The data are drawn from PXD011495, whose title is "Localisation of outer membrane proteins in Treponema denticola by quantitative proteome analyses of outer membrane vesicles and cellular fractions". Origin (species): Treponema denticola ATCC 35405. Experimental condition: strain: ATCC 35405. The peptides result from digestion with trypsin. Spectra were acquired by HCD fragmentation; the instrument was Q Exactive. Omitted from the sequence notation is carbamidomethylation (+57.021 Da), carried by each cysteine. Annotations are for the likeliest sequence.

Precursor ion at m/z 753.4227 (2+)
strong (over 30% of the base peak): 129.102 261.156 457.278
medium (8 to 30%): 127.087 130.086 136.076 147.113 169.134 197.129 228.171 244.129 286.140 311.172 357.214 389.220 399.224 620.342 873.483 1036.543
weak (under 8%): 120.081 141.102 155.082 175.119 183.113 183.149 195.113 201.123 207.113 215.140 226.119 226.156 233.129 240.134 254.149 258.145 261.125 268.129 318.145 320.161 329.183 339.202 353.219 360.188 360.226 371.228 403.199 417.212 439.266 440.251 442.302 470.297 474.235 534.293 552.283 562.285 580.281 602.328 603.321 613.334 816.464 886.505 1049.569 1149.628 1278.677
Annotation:
  127.09 int GP-CO
  129.10 y1-H2O+
  130.09 y1-NH3+
  136.08 immonium Y
  147.11 y1+
  155.08 int GP
  169.13 int PV-CO
  197.13 int PV
  228.17 b2+
  233.13 int YP-CO
  240.13 int KE-H2O
  244.13 y2-NH3+
  254.15 int GPV
  258.15 int KE
  261.13 int YP
  261.16 y2+
  311.17 int PVN
  318.15 int YGP
  339.20 b3-H2O+
  353.22 int KEI-H2O
  357.21 b3+
  360.23 y3+
  371.23 int KEI
  417.21 int YGPV
  439.27 y4-H2O+
  440.25 y4-NH3+
  442.30 a4+
  457.28 y4+
  470.30 b4+
  474.24 int YPVN
  534.29 int KEIY
  603.32 y5-NH3+
  620.34 y5+
  816.46 y7+
  873.48 y8+
  886.51 b8+
  1036.54 y9+
  1049.57 b9+
  1149.63 y10+
  1278.68 y11+
First choice: VKEIYGPVYPVNK (prob. 99%)
Elemental formula: C72H112N16O19
Precursor mass error: +1.2 ppm
Taxon: Treponema denticola